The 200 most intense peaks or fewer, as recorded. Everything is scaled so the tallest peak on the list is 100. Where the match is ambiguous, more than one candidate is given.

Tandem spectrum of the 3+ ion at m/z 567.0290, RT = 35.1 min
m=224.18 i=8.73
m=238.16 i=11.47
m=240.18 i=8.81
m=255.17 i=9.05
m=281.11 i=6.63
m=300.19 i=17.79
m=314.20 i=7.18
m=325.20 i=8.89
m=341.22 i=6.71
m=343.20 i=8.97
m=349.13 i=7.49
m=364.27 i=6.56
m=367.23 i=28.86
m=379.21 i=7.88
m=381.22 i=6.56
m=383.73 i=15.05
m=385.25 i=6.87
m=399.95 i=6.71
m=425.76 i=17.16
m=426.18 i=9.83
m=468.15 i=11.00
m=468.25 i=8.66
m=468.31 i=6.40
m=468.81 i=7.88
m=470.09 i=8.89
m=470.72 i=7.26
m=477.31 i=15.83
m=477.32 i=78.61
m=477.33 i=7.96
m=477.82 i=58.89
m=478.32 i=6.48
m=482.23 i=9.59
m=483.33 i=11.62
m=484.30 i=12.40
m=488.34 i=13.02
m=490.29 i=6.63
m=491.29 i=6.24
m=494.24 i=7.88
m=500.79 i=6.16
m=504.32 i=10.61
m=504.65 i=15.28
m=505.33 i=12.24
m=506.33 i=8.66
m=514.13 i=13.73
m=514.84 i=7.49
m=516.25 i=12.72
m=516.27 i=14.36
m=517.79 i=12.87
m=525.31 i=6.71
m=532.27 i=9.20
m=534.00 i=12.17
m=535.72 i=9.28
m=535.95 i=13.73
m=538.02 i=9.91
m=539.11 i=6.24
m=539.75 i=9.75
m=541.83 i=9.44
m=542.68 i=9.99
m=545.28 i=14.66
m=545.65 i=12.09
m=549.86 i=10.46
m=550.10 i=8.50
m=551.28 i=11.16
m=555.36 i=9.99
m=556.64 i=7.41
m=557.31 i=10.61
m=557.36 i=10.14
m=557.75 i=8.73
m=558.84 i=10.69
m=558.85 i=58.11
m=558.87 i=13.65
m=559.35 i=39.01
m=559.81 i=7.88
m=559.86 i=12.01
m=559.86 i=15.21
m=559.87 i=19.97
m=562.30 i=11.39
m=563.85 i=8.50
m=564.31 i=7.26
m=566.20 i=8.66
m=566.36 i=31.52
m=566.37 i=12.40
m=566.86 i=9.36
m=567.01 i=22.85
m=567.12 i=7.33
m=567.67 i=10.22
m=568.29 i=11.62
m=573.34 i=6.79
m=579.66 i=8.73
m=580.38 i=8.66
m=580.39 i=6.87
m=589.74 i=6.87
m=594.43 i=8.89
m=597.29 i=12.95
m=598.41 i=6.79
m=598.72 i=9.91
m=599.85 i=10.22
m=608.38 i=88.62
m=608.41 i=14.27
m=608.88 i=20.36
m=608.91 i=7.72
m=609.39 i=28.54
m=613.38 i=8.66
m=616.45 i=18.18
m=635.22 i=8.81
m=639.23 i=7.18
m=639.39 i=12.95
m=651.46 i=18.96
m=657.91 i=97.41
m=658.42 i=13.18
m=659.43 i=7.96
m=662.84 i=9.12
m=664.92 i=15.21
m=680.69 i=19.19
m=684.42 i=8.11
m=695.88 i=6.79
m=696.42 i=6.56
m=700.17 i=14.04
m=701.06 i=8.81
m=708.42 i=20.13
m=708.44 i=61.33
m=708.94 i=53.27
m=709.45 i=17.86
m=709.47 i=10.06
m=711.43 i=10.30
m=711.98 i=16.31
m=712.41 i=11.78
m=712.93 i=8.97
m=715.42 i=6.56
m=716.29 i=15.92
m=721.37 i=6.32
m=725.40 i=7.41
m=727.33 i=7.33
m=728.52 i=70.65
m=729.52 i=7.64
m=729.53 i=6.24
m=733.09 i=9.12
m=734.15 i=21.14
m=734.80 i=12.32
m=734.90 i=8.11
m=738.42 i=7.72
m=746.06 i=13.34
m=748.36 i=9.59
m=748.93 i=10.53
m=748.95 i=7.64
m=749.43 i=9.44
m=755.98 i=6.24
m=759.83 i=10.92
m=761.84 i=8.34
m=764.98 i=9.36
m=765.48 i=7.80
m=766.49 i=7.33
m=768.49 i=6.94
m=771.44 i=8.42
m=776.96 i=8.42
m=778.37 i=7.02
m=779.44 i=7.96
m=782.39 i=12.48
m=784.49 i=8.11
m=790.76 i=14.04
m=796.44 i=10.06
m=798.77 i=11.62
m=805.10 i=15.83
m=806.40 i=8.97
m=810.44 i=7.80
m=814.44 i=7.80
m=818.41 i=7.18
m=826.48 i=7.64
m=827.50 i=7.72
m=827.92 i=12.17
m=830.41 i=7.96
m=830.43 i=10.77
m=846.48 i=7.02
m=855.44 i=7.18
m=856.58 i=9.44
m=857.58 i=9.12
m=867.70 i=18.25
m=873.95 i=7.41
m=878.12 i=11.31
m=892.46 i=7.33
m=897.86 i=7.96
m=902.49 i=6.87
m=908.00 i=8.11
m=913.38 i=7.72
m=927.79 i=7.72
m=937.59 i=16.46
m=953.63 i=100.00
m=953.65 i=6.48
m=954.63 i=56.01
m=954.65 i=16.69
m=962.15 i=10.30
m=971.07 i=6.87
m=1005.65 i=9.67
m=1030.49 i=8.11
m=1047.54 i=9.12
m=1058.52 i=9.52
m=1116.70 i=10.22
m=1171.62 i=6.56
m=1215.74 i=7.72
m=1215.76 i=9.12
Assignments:
  728.52 y6
  856.58 y7 +Q
  953.63 y8 +P
  477.32 y8^2
  1116.70 y9 +Y
  558.85 y9^2
  1215.76 y10 +V
  608.38 y10^2
  657.91 y11^2 +V
  708.44 y12^2 +T
  764.98 y13^2 +L
  385.25 b4
  598.41 y5-NH3
  468.81 y8-NH3^2
  755.98 y13-H2O^2
  367.23 b4-H2O
  300.19 int. TVV
  483.33 int. QLKL
  580.38 int. PQLKL
  477.82 y8^2 M+1
  478.32 y8^2 M+2
  608.88 y10^2 M+1
  609.39 y10^2 M+2
  658.42 y11^2 M+1
  708.94 y12^2 M+1
  709.45 y12^2 M+2
  729.52 y6 M+1
  857.58 y7 M+1
  954.63 y8 M+1
Suggested sequence: GLLTVVYPQLKLKAR
Confidence: 0.99
Alternative assignments: none found
Modifications: none; Chemical formula: C80H139N21O19; Theoretical neutral mass: 1698.0556 Da; Cleavages seen: 8 of 14; Protein: Peroxisomal membrane protein 11A (Pex11a, Q9Z211); Position in protein: 232-246; Neutral mass: 1698.065 Da; Order not shown by the fragments: G1-L2, L10-R15

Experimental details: In terms of species, the sample is from Mus musculus. Sample details: material: liver; extract: endogenous peptide extract. Peptides analyzed as is, no protease digest. Data acquired on timsTOF HT.